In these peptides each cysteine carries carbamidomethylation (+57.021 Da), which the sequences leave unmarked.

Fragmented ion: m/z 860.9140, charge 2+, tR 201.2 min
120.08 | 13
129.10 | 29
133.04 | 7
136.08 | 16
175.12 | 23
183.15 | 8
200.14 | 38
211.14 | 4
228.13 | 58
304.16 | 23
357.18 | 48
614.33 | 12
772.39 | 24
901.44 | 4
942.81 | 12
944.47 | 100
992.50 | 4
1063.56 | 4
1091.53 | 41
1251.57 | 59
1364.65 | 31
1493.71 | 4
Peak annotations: 175.12 y1 +R, 304.16 y2 +E, 944.47 y8, 1091.53 y9 +F, 1251.57 y10 +C, 1364.65 y11 +L, 1493.71 y12 +E, 228.13 b2 +NL, 357.18 b3 +E, 200.14 a2, 120.08 imm(F), 133.04 imm(C(cam))
Possible sequences:
1. NLELCFPELSVDER 99%
PTMs: only the fixed ones
Formula: C74H117N19O26S
Monoisotopic mass: 1719.8138 Da
Error: -0.2 ppm
Matched intensity: 79%
Cleavages seen: 7 of 13
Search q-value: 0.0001
Protein match: Lipid A biosynthesis acyltransferase (htrB, Q88M40)
Residues: 61-74
Measured neutral mass: 1719.813 Da
Stretches of unproven order: N1-L2, P7-D12

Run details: The sample was obtained from Pseudomonas putida KT2440. Sample conditions: strain: PaW85 (KT2440 isogenic); material: whole cells; genotype: wild type; medium: M9 glucose + casamino acids; time: mid-log phase. The enzyme used for digestion was trypsin. Acquired on LTQ Orbitrap XL.